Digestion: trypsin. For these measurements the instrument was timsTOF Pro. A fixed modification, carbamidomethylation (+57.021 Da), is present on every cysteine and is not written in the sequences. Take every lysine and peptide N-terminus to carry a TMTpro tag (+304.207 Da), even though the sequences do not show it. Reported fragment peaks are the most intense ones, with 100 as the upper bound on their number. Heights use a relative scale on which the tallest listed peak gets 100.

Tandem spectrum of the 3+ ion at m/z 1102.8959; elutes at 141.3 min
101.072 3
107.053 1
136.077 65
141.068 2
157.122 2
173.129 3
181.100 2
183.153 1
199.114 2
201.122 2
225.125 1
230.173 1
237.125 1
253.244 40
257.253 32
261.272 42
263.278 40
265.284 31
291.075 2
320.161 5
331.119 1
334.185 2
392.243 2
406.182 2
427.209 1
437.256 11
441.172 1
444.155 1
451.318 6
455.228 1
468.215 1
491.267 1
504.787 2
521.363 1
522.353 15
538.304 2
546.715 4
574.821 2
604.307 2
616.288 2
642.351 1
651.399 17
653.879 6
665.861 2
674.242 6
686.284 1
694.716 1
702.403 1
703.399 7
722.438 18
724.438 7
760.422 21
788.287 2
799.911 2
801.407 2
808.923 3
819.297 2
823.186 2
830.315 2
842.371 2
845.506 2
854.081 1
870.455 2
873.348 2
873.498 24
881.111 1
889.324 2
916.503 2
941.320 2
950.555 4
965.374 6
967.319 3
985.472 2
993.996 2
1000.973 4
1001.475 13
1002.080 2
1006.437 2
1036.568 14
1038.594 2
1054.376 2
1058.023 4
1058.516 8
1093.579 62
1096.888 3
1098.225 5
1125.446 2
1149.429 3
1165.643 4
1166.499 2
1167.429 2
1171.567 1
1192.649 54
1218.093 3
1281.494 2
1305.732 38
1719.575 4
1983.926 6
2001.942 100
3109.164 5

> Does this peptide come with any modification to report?
The answer is no.

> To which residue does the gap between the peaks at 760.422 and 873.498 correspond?
The gap is 113.076, which matches leucine or isoleucine (L/I), residue mass 113.084.

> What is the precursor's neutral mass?
Neutral mass = 3 × (m/z − 1.00728) = 3305.666 Da.

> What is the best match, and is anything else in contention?
- SPDVGLYGVIPECGETYQSDLAEAK (prob. 99%)

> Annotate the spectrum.
2001.942: y15 | 136.077: imm Y | 1093.579: b8 | 1192.649: b9 | 1305.732: b10 | 873.498: b6 | 760.422: b5 | 722.438: y4 | 651.399: y3 | 522.353: y2 | 1036.568: b7 | 1001.475: y15(2+) | 1058.516: y16(2+) isotope | 703.399: b4 | 674.242: int PECGET | 451.318: y1 | 1983.926: y15-18 | 320.161: int YGV | 1058.023: y16(2+) | 1165.643: y8 | 950.555: y6 | 101.072: imm Q | 1096.888: precursor-18(3+) | 392.243: b1 | 799.911: y12-17(2+) | 845.506: a6 | 574.821: y8-17(2+) | 444.155: int PECG

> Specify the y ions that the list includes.
y1, y2, y3, y4, y6, y8, y15 and y16.

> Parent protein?
Ras GTPase-activating-like protein IQGAP1 (I79_022378, G3IF62), residues 648 to 672 (shared; other genes: 1).

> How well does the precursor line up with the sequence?
The calculated m/z equals 1102.8947; accordingly, the error equals +1.1 ppm.

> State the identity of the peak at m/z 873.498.
m/z 873.498 is b6: the first 6 residues (SPDVGL), charge 1+.